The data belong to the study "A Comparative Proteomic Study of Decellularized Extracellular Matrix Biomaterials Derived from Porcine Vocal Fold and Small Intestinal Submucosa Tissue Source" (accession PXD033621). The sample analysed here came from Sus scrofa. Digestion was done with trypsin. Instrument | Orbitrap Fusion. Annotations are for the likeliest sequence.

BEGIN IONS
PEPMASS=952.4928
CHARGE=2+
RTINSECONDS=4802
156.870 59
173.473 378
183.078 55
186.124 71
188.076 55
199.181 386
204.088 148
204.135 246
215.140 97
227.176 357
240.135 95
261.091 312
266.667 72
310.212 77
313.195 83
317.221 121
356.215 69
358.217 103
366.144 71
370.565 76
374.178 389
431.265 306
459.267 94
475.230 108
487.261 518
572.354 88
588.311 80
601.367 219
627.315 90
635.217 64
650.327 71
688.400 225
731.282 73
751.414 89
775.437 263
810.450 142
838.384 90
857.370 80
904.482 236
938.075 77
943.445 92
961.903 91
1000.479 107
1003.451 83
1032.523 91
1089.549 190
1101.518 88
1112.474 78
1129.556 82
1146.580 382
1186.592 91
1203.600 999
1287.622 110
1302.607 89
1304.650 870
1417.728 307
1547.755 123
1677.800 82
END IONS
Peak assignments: 204.135 y2, 317.221 y3, 431.265 y4, 601.367 y6, 688.400 y7, 775.437 y8, 904.482 y9, 1032.523 y10, 1089.549 y11, 1146.580 y12, 1203.600 y13, 1304.650 y14, 1417.728 y15, 1677.800 y17, 227.176 b2, 358.217 b3, 487.261 b4, 1129.556 b11, 186.124 y2-18, 1186.592 y13-17, 1287.622 y14-17, 199.181 a2, 459.267 a4, 215.140 internal-LT, 261.091 internal-ME, 374.178 internal-IME
Best match: LIMELTGGGQESSGLNLGK, confident, 99%
Mods: none; Calculated mass: 1902.9721 Da; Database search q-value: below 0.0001; From protein: Myozenin-1 (MYOZ1, Q4PS85); Species: Sus scrofa; Residues whose order the peaks leave open: G14-L15, G18-K19